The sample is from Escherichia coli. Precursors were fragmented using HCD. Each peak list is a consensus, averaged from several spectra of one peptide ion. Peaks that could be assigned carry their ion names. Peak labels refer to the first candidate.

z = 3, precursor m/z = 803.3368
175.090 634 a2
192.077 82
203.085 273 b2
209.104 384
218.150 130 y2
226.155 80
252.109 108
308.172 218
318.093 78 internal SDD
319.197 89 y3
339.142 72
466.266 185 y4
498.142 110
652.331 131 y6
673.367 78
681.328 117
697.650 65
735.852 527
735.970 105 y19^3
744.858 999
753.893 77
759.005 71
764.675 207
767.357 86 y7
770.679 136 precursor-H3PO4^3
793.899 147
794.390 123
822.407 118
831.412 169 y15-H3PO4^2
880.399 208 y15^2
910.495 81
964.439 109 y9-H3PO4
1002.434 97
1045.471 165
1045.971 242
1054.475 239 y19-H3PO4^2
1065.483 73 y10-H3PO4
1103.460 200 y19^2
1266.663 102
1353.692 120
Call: AMSDDEPKQDKTS[+79.9663]QDADFTAK
Probability correct: 0.80
Runners-up: AMSDDEPKQDKT[+79.9663]SQDADFTAK 0.15
Same sequence; the site is what is uncertain.
Taxon: Escherichia coli